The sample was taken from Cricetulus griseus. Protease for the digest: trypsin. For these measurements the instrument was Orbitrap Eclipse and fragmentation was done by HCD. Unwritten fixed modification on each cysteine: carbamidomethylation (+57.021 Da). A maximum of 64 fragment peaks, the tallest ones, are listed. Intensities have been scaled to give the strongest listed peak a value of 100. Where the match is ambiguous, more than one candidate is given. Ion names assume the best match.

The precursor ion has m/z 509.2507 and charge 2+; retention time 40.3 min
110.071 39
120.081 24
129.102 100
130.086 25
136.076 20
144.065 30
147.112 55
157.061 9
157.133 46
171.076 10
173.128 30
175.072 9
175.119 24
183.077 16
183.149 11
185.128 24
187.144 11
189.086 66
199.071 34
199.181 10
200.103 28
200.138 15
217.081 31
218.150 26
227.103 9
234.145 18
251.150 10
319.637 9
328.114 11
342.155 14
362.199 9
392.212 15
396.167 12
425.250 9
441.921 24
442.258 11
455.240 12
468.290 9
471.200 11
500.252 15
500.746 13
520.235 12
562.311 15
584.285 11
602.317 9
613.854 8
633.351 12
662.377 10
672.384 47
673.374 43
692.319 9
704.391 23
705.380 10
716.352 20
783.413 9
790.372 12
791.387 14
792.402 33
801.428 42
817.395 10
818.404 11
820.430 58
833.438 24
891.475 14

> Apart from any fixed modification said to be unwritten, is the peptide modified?
Negative.

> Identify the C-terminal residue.
Lysine, symbol K.

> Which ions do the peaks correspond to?
129.102 = y1-H2O, 189.086 = a2, 147.112 = y1, 672.384 = y6, 801.428 = y7, 110.071 = immonium H, 199.071 = b2-H2O, 217.081 = b2, 218.150 = y2, 130.086 = y1-NH3, 120.081 = immonium F, 392.212 = y7-H2O++, 200.138 = y2-H2O, 500.252 = prec-H2O++, 342.155 = int GFH, 500.746 = prec-NH3++, 455.240 = int GFHI, 471.200 = int EGFH, 328.114 = b3-H2O, 783.413 = y7-H2O, 468.290 = y4

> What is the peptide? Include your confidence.
DTEGFHIAK
Confidence: 99%

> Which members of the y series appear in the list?
y1, y2, y4, y6 and y7.

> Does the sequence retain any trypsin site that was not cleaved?
Missed cleavages: none.

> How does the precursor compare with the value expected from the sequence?
Computed m/z 509.2536, giving -5.8 ppm error.

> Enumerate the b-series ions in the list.
b2.